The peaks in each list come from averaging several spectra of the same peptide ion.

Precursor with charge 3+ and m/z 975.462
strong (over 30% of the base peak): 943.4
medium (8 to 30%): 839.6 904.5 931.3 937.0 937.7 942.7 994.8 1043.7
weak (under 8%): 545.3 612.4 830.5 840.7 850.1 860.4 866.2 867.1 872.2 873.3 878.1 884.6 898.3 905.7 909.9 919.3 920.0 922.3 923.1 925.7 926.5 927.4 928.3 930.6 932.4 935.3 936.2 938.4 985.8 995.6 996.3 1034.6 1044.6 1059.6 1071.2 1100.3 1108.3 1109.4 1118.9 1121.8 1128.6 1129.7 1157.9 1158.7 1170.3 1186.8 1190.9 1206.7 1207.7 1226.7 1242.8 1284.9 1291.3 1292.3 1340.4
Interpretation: VDKGLVNIPC(cam)TDEEKS(ph)TQGLDGLAER
Conf.: likely
Runners-up: VDKGLVNIPC(cam)T(ph)DEEKSTQGLDGLAER (long shot); VDKGLVNIPC(cam)TDEEKST(ph)QGLDGLAER (long shot)
Protein match: Fructose-bisphosphate aldolase (FBPA, Q7KQL9) | Location: 114-139
Peaks accounted for for the leading candidate: 545.3 y5 | 612.4 b6 | 830.5 y8 | 839.6 b8 | 840.7 b8+i | 884.6 b16-H3PO4^2 | 904.5 y24^3 | 935.3 b17-H3PO4^2 | 942.7 y25^3 | 994.8 y18-H3PO4^2 or y17^2 | 1043.7 y18^2 | 1059.6 y10 | 1128.6 y11-H3PO4 | 1129.7 y11-H3PO4+i | 1170.3 b22-H3PO4^2 | 1206.7 y21^2

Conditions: organism=Plasmodium falciparum. Fragmentation by CID. Low-resolution MS/MS; allow 0.5 m/z on fragment masses.